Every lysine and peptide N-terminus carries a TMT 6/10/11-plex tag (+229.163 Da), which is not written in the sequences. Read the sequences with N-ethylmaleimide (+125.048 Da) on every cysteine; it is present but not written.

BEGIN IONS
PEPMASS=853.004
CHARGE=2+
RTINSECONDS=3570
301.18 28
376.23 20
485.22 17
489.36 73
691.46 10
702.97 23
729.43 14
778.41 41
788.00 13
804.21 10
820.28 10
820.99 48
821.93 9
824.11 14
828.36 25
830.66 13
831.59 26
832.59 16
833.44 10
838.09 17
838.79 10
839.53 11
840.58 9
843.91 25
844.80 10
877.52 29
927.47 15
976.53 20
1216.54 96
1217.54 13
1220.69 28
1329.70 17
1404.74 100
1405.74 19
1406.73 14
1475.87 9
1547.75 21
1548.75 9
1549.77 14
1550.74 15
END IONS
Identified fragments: 376.23 -> y1 +K; 489.36 -> y2 +I; 691.46 -> y4 +SD; 778.41 -> y5 +S; 877.52 -> y6 +V; 976.53 -> y7 +V; 1220.69 -> y9 +PF; 1404.74 -> y11 +PS; 702.97 -> y11^2; 301.18 -> b1 +A; 485.22 -> b3 +PS; 729.43 -> b5 +PF; 828.36 -> b6 +V; 927.47 -> b7 +V; 1216.54 -> b10 +SSD; 1329.70 -> b11 +I; 843.91 -> precursor-H2O^2; 1217.54 -> b10+i; 1405.74 -> y11+i
Top candidate: APSPFVVSSDIK - confident, 99%
Molecular formula: C73[13C]8H131N15[15N]2O22
Cleavages seen: 8 of 11
Protein match: Twinkle mtDNA helicase (Twnk, Q8CIW5)
Location: 80-91
Taxon: Mus musculus
Residues whose order the peaks leave open: P2-S3, P4-F5, S9-D10

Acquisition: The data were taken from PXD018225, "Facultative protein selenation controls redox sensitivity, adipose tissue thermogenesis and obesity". The origin of the sample is Mus musculus. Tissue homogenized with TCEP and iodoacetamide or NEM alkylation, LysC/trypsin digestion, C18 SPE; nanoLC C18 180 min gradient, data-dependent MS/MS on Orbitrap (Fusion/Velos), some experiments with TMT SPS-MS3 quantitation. The proteins were cleaved with trypsin. Instrument: LTQ Orbitrap Velos; fragmentation: CID. Fragment masses are of low resolution, good to about 0.5 m/z.